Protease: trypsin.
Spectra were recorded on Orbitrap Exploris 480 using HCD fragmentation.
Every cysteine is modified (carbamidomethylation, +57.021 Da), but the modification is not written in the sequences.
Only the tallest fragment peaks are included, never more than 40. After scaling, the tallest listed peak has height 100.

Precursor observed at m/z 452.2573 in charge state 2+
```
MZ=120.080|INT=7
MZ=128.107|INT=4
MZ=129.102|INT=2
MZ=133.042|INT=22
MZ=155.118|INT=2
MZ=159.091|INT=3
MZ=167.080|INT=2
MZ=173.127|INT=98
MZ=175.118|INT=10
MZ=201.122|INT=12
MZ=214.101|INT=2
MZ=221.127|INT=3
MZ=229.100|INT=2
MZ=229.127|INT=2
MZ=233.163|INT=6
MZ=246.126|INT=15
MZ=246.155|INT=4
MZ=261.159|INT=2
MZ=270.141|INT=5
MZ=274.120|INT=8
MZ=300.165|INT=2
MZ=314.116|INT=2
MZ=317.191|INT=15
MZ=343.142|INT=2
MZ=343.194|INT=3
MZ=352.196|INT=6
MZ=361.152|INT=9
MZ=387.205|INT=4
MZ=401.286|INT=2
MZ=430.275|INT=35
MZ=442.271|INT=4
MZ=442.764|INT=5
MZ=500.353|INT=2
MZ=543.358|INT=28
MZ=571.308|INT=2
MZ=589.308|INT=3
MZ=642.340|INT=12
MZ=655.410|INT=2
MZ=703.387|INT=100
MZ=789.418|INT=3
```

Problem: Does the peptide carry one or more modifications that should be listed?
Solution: No, none.

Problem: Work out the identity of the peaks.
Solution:
mz,ion
175.118,y1 +R
246.155,y2 +A
317.191,y3 +A
430.275,y4 +L
543.358,y5 +L
703.387,y6 +C
352.196,y6²⁺
201.122,b2 +SI
361.152,b3 +C
229.127,y2-NH3
300.165,y3-NH3
343.142,b3-H2O
173.127,a2
246.126,int IC-CO
274.120,int IC
387.205,int ICL
133.042,immonium C(cam)

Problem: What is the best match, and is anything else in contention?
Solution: {"SICLLAAR": "99%"}

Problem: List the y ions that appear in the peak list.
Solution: y1, y2, y3, y4, y5 and y6.

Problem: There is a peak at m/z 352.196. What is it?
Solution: At m/z 352.196: y6²⁺, corresponding to the last 6 residues (CLLAAR), charge 2+.

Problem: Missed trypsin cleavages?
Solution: Zero.

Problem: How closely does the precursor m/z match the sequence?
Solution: The deviation from the calculated m/z of 452.2577 is -0.8 ppm.